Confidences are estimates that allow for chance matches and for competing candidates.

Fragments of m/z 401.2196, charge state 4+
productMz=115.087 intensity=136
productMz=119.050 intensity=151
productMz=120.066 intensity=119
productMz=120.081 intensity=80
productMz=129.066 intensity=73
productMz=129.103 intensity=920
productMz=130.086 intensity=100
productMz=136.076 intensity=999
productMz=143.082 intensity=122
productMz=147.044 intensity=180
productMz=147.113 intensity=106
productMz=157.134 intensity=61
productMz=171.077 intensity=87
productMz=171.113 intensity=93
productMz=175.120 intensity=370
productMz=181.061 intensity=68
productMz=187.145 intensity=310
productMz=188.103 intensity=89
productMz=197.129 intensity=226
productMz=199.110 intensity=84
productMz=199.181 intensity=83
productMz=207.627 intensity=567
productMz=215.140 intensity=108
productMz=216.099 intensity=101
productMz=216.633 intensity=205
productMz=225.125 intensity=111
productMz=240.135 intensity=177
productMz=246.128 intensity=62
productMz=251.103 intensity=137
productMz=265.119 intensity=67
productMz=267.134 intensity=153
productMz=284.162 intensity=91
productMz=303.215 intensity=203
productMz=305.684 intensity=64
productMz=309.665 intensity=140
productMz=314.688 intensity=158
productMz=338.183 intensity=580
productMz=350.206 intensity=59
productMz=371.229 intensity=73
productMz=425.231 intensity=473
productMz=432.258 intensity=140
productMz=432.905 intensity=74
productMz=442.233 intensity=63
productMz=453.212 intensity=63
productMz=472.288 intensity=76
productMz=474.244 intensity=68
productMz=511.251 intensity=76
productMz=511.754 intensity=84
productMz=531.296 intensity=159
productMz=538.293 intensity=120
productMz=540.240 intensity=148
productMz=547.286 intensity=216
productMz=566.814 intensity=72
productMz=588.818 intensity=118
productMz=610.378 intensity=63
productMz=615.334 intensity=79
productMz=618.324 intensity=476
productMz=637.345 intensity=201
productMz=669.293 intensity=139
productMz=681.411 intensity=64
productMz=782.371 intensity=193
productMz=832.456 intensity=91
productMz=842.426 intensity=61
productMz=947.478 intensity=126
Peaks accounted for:
175.120 y1
303.215 y2
432.258 y3
216.633 y3(2+)
547.286 y4
618.324 y5
309.665 y5(2+)
832.456 y7
947.478 y8
474.244 y8(2+)
538.293 y9(2+)
588.818 y10(2+)
637.345 y11(2+)
425.231 y11(3+)
216.099 b2
207.627 y3-18(2+)
188.103 a2
442.233 int(PTKD)
Matches:
1. NTLPTKDTIADEKR	very high
Chemical formula: C67H116N20O25
Precursor error: +4.5 ppm
Share of listed intensity explained: 34%
Bonds covered: 11 of 13
Protein's organism: Nematostella vectensis
Precursor neutral mass: 1600.849 Da
Residues whose order the peaks leave open: N1-T2, T8-I9

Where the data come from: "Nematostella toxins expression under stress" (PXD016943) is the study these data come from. The origin of the sample is Nematostella vectensis. The sample: material: whole polyps (3 females pooled); strain: North Carolina population; treatment: control (20 °C, normal conditions). Protease used: trypsin. Instrument used: Q Exactive. Fragmentation used: HCD.